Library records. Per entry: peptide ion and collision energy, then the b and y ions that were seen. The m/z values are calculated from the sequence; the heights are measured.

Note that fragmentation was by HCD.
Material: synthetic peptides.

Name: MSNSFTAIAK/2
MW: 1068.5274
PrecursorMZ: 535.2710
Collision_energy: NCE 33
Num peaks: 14
147.113 36 y1
218.150 64 y2
219.080 54 b2
331.234 42 y3
333.123 9 b3
402.271 39 y4
420.155 7 b4
426.235 2 y8 2+
503.319 67 y5
650.387 54 y6
737.419 64 y7
739.308 1 b7
851.462 72 y8
938.494 100 y9

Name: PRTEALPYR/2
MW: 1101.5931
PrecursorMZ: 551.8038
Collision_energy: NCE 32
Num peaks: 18
175.119 100 y1
254.161 40 b2
278.148 10 b5 2+
334.690 5 b6 2+
338.182 9 y2
355.209 4 b3
383.216 14 b7 2+
435.235 32 y3
484.251 25 b4
503.277 19 y8 2+
548.319 14 y4
555.289 21 b5
619.356 46 y5
668.373 98 b6
748.399 22 y6
765.425 2 b7
849.446 81 y7
928.489 39 b8

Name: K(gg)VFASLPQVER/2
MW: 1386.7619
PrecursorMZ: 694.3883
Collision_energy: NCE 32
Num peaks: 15
175.119 7 y1
304.162 2 y2
342.214 11 b2
403.230 2 y3
489.282 7 b3
531.289 1 y4
560.319 4 b4
628.341 28 y5
647.351 2 b5
741.425 8 y6
760.435 3 b6
828.457 24 y7
899.495 33 y8
1046.563 100 y9
1145.631 14 y10

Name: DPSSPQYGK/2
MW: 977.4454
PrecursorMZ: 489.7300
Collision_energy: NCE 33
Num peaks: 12
147.113 17 y1
204.134 24 y2
213.087 39 b2
296.658 18 y5 2+
300.119 15 b3
367.198 58 y3
387.151 5 b4
432.217 29 y8 2+
495.256 11 y4
592.309 100 y5
679.341 45 y6
766.373 84 y7

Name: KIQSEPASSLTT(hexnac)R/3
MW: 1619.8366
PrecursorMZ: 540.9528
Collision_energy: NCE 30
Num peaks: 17
175.119 10 y1
242.186 11 b2
293.663 3 b5 2+
342.190 9 b6 2+
370.245 18 b3
377.708 4 b7 2+
457.277 4 b4
571.806 4 b11 2+
580.294 50 y3
586.320 100 b5
683.372 9 b6
693.378 15 y4
754.409 22 b7
780.410 20 y5
841.441 5 b8
867.442 29 y6
928.473 9 b9

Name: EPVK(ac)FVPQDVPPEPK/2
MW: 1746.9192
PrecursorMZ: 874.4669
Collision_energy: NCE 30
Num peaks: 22
147.113 2 y1
227.103 3 b2
244.166 17 y2
326.171 1 b3
470.261 6 y4
496.277 6 b4
503.764 4 y9 2+
553.298 1 y10 2+
567.314 99 y5
643.345 8 b5
666.382 21 y6
742.413 12 b6
781.409 4 y7
809.946 2 y14 2+
909.468 2 y8
1006.520 100 y9
1082.552 1 b9
1105.589 23 y10
1181.620 3 b10
1252.657 23 y11
1422.763 5 y12
1521.831 2 y13